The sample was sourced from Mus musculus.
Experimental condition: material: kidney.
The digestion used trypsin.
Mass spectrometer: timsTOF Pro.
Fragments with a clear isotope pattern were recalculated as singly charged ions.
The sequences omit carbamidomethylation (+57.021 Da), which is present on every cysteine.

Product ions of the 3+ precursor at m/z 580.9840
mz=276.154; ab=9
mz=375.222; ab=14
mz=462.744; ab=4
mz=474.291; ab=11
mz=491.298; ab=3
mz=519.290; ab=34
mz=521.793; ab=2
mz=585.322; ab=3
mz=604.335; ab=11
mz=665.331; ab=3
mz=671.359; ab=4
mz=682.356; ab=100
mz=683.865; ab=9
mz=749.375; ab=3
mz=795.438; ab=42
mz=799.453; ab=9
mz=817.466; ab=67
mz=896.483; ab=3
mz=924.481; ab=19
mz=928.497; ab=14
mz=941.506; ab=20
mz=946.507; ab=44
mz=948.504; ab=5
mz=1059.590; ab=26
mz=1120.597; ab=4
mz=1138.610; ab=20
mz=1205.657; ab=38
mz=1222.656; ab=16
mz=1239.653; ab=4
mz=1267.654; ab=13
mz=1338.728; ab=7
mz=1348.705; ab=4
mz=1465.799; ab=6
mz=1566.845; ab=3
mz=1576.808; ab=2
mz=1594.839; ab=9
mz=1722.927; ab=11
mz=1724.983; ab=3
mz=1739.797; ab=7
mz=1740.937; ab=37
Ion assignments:
276.154  y2
375.222  y3
462.744  b8++
474.291  y4
491.298  a5
519.290  b5
585.322  y5-H2O
665.331  b6-NH3
682.356  b6
683.865  b11++
795.438  b7
799.453  y6-H2O
817.466  y6
896.483  a8
924.481  b8
928.497  y7-H2O
946.507  y7
1059.590  y8
1120.597  b9-H2O
1138.610  b9
1222.656  y9
1239.653  a10
1267.654  b10
1348.705  b11-H2O
1465.799  b12
1566.845  a13
1594.839  b13
1740.937  precursor
Suggested sequence: KFSGVYLEK[hydroxyisobutyryl]EVVEK
Est. probability: 90%
Lower-ranked matches: -
Modifications: hydroxyisobutyrylation on K9
Precursor mass error: -2.5 ppm
Cleavages seen: 9 of 13
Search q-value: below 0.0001
Protein match: Indolethylamine N-methyltransferase (Inmt, P40936)
Organism: Mus musculus
Measured neutral mass: 1739.930 Da
Order taken from the database: K1-V5